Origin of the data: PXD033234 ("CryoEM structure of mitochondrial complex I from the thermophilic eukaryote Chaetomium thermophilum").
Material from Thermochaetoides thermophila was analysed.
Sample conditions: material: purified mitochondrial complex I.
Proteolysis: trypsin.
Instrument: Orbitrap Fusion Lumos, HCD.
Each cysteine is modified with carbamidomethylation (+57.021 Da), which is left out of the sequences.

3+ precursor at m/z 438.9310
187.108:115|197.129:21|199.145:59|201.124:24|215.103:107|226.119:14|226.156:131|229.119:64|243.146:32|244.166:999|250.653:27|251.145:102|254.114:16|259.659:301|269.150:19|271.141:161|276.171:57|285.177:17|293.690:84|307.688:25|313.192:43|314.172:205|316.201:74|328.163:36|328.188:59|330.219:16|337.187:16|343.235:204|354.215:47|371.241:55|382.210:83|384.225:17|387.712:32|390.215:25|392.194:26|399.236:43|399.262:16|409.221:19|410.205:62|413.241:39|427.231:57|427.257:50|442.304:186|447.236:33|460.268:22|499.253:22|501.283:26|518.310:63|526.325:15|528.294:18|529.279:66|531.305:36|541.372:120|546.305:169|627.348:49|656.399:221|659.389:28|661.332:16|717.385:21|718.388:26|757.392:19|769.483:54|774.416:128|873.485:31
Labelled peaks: {"internal DV-28": 187.11, "internal VP": 197.13, "internal VV": 199.15, "internal LD-28": 201.12, "internal DV": 215.10, "y2-18": 226.16, "internal LD": 229.12, "internal KN": 243.15, "y2": 244.17, "internal NGV": 271.14, "b2": 276.17, "internal DVV": 314.17, "internal VLD": 328.19, "y3": 343.24, "internal NGVL": 384.23, "b7^2+": 387.71, "b3": 390.22, "internal KNGV": 399.24, "internal DVVV": 413.24, "internal VLDV": 427.26, "y4": 442.30, "b4": 447.24, "a5": 518.31, "b5-18": 528.29, "b5-17": 529.28, "y5": 541.37, "b5": 546.31, "y6": 656.40, "b6": 659.39, "b7-17": 757.39, "y7": 769.48, "b7": 774.42, "b8": 873.49}
Best candidate: FKNGVLDVVVPK (very strong)
Mods: none; Mass error: +0.3 ppm; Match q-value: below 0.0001; From protein: Putative heat shock protein (CTHT_0042100, G0SAF6); Taxon: Chaetomium thermophilum; Precursor neutral mass: 1313.771 Da; Residues whose order the peaks leave open: F1-K2, P11-K12